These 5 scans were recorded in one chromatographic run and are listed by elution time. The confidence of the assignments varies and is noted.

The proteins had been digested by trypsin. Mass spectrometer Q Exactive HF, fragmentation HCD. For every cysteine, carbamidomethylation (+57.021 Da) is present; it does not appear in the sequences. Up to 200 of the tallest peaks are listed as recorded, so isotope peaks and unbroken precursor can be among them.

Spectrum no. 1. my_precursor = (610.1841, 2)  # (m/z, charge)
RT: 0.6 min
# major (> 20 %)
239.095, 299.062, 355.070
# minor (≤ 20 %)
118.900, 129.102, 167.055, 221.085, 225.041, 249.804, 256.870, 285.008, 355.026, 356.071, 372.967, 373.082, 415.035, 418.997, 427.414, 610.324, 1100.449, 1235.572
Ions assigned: none made
Sequence: unknown

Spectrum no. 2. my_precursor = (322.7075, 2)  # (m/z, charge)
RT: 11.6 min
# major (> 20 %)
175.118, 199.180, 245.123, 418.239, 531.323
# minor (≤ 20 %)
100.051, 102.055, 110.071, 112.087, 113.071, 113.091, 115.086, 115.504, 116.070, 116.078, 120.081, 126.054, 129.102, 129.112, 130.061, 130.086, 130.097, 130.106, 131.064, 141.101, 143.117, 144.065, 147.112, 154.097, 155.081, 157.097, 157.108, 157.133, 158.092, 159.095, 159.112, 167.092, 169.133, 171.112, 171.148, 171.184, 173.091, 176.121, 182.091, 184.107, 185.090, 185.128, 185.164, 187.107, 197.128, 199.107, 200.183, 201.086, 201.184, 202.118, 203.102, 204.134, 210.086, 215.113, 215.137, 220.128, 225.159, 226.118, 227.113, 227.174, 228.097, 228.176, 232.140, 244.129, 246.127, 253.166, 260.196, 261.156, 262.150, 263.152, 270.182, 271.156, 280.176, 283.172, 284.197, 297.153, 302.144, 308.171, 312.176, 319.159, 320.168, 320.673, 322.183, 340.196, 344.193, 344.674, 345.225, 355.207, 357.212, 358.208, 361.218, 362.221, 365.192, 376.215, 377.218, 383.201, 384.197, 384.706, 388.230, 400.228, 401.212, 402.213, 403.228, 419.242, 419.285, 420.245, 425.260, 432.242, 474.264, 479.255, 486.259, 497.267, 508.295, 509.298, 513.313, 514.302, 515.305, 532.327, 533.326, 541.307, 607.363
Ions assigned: none made
Sequence: unassigned

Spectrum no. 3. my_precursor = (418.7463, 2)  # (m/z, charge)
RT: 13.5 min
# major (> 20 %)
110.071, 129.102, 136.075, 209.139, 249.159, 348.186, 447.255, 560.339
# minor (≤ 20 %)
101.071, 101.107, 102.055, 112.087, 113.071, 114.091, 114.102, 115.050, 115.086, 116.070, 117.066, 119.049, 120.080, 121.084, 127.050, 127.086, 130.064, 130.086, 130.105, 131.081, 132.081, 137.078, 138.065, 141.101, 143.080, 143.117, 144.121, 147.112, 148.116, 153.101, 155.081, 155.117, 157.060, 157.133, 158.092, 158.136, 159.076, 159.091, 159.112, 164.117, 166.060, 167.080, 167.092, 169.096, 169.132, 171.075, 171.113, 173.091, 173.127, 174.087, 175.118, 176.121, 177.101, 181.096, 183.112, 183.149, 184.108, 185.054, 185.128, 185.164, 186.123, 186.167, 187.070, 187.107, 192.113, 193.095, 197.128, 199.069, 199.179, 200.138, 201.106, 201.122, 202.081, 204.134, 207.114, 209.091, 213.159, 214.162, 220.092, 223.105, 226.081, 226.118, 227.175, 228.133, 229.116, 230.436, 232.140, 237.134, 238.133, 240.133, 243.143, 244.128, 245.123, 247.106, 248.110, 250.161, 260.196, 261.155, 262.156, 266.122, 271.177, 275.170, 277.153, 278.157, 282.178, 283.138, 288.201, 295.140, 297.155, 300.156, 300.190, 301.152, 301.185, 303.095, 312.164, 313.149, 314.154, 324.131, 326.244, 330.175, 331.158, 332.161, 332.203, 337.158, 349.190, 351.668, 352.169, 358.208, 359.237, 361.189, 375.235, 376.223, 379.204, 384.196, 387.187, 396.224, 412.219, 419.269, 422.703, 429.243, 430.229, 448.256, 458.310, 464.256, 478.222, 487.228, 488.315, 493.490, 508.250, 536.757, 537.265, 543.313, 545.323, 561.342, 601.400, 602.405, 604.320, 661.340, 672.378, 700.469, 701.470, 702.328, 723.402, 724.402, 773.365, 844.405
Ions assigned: 136.075: immonium Y; 249.159: a2; 129.102: y1-H2O; 348.186: y3; 560.339: y5; 447.255: y4; 277.153: b2; 147.112: y1; 261.155: y2; 185.164: internal-IV-CO; 213.159: internal-IV; 250.161: a2 isotope; 130.086: y1-NH3; 137.078: immonium Y isotope; 244.128: y2-NH3; 723.402: y6; 349.190: y3 isotope; 561.342: y5 isotope; 331.158: y3-NH3; 448.256: y4 isotope; 724.402: y6 isotope; 278.157: b2 isotope; 187.107: internal-VS; 330.175: y3-H2O; 202.081: internal-SN; 130.105: y1-H2O isotope; 243.143: y2-H2O; 429.243: y4-H2O; 262.156: y2 isotope; 282.178: internal-IVS-H2O; 300.190: internal-IVS; 159.112: internal-VS-CO; 332.161: y3-NH3 isotope; 430.229: y4-NH3; 214.162: internal-IV isotope; 283.138: internal-VSN-H2O; 169.096: internal-VS-H2O; 543.313: y5-NH3; 301.152: internal-VSN; 174.087: internal-SN-CO; 186.167: internal-IV-CO isotope; 376.223: internal-YIV; 101.107: immonium K; 148.116: y1 isotope
Sequence: LYIVSNK
Match confidence: good, 95%
Formula: C39H65N9O11; Error: -2.8 ppm; Intensity explained: 55%; Bonds covered: 6 of 6

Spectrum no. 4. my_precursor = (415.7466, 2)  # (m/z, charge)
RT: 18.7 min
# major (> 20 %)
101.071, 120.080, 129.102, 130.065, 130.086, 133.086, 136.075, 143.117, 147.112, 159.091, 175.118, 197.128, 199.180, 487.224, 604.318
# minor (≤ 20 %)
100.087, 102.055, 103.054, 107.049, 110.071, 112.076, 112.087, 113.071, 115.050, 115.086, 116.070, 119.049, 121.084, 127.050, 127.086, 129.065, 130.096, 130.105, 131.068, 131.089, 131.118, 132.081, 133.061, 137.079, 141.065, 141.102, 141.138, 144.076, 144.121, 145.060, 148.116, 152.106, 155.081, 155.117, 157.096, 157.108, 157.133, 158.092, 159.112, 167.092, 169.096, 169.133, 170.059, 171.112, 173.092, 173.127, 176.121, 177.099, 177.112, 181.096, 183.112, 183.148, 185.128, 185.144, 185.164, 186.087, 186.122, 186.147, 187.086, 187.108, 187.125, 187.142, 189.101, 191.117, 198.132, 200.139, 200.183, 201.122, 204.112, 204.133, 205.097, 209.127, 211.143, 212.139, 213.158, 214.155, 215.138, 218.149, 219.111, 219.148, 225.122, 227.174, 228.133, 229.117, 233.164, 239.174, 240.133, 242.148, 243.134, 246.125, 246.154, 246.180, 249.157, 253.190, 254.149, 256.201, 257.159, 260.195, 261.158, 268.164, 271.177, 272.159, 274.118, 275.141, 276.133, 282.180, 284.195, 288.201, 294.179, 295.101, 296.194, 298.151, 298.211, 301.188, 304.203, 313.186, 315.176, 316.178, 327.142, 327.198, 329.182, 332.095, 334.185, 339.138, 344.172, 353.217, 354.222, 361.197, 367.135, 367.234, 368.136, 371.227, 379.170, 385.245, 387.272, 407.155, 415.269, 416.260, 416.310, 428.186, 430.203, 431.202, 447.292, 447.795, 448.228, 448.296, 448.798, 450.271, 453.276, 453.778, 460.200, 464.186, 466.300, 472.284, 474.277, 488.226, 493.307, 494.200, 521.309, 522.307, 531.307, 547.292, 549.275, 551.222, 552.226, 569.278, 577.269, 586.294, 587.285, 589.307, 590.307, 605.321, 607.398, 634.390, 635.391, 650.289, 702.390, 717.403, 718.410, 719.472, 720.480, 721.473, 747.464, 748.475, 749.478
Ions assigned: 604.318: y5; 175.118: y1; 199.180: a2; 159.091: immonium W; 605.321: y5 isotope; 158.092: y1-NH3; 227.174: b2; 717.403: y6; 448.228: y3; 112.087: immonium R-NH3; 361.197: y2; 344.172: y2-NH3; 718.410: y6 isotope; 284.195: b3; 200.183: a2 isotope; 176.121: y1 isotope; 256.201: a3; 547.292: y4; 157.108: y1-H2O
Sequence: LLGVSWR
Match confidence: fair, 80%
Runners-up: anything else - speculative, 20%

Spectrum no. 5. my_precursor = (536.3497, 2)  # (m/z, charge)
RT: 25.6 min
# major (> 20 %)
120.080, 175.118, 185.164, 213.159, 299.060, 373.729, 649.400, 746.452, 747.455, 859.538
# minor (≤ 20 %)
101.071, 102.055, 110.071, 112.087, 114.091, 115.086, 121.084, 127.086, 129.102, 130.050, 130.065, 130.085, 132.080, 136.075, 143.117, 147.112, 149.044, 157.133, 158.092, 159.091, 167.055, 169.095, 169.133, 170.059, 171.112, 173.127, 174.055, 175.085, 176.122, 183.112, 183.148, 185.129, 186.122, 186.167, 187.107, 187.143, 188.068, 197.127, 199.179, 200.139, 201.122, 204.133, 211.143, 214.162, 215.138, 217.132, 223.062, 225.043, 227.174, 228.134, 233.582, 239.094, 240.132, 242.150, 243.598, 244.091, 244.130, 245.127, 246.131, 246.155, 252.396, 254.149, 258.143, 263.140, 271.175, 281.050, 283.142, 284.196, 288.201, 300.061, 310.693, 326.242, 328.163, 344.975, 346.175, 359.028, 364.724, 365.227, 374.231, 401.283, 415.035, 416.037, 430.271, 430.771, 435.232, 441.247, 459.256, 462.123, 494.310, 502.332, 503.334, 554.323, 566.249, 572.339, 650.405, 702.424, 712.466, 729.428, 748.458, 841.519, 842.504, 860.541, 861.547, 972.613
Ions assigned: 185.164: a2; 746.452: y6; 213.159: b2; 373.729: y6^2; 747.455: y6 isotope; 859.538: y7; 120.080: immonium F; 649.400: y5; 175.118: y1; 502.332: y4; 374.231: y6^2 isotope; 860.541: y7 isotope; 217.132: internal-PF-CO; 214.162: b2 isotope; 364.724: y6-H2O^2; 186.167: a2 isotope; 245.127: internal-PF; 650.405: y5 isotope; 346.175: internal-PFT; 401.283: y3; 199.179: internal-IL-CO; 183.148: internal-LP-CO; 288.201: y2; 459.256: internal-LPFT; 211.143: internal-LP; 430.271: y7^2; 748.458: y6 2nd isotope; 729.428: y6-NH3; 503.334: y4 isotope; 158.092: y1-NH3; 227.174: internal-IL; 271.175: y2-NH3; 215.138: internal-TL; 842.504: y7-NH3; 972.613: y8; 572.339: internal-PFTLL; 326.242: b3; 121.084: immonium F isotope; 112.087: immonium R-NH3; 365.227: y6-H2O^2 isotope; 187.143: internal-TL-CO; 430.771: y7^2 isotope; 861.547: y7 2nd isotope; 246.131: internal-PF isotope; 328.163: internal-PFT-H2O; 197.127: internal-TL-H2O; 176.122: y1 isotope; 841.519: y7-H2O
Sequence: VILPFTLLR
Match confidence: firm, 99%
Formula: C53H90N12O11; Error: -0.3 ppm; Intensity explained: 74%; Bonds covered: 8 of 8